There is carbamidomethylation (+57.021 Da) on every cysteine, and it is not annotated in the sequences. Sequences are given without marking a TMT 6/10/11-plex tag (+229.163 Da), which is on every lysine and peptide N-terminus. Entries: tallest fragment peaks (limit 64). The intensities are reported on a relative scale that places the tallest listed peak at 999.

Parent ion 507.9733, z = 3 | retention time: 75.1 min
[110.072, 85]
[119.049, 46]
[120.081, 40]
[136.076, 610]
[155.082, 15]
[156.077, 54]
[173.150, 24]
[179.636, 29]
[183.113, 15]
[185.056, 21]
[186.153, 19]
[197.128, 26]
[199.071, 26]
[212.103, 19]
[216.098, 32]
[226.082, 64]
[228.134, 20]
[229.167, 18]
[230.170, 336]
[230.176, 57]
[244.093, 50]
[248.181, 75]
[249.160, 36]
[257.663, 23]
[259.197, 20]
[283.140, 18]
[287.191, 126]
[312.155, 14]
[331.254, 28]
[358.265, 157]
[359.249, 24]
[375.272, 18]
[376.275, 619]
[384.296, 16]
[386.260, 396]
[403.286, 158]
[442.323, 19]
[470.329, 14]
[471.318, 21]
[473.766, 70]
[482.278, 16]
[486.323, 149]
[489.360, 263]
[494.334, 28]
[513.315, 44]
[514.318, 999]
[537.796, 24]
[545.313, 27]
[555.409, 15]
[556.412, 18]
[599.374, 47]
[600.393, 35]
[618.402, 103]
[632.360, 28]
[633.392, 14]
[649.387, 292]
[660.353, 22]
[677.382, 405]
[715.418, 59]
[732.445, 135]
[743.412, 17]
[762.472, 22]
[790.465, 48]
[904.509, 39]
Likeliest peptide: GVQYLNEIK
Confidence: secure
Could also be: n/a
Modifications: only the fixed ones | Elemental formula: C64[13C]8H118N14[15N]2O19 | Calculated mass: 1520.8968 Da | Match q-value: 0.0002 | From protein: Elongation factor 2 (EEF2, P13639) | Precursor neutral mass: 1520.898 Da | Stretches of unproven order: none
Ions assigned:
ion	m/z
immonium Y	136.076
internal NE-28	216.098
internal NE-18	226.082
internal VQ	228.134
whole tag	230.170
internal NE	244.093
a1	259.197
b1	287.191
a2	358.265
y1-17	359.249
y1	376.275
b2	386.260
a3	486.323
y2	489.360
b3	514.318
y3-18	600.393
y3	618.402
a4	649.387
b4-17	660.353
b4	677.382
y4-17	715.418
y4	732.445
a5	762.472
b5	790.465
b6	904.509

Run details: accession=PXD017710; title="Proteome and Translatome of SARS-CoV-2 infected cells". organism=Homo sapiens. The proteins were cleaved with trypsin. Mass spectrometer: Q Exactive HF. Fragmentation method: HCD.